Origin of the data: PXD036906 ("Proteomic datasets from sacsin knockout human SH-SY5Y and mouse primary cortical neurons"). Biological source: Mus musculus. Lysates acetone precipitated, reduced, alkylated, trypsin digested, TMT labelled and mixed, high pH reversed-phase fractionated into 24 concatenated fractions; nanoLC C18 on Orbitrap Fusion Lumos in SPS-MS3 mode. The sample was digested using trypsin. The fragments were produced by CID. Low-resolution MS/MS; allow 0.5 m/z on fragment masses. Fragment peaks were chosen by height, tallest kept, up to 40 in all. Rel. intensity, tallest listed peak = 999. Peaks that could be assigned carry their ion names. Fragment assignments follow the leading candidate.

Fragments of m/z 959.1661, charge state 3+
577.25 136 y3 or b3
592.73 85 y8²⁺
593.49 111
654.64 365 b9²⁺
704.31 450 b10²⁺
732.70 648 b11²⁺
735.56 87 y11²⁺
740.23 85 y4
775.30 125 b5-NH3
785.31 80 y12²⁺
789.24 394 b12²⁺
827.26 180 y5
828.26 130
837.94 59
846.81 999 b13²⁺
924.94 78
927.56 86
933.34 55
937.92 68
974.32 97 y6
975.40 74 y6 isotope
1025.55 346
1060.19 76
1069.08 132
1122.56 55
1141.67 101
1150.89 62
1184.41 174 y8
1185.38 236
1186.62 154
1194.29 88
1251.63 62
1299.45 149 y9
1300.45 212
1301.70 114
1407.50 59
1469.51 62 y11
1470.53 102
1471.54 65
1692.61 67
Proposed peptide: [TMT6plex]-HPLQSEEQEVGIDPLFSYSNK[TMT6plex] - 90%
Modified residues: a TMT 6/10/11-plex tag on the N-terminus and a TMT 6/10/11-plex tag on K21
Monoisotopic mass: 2874.4805 Da
Matched intensity: 62%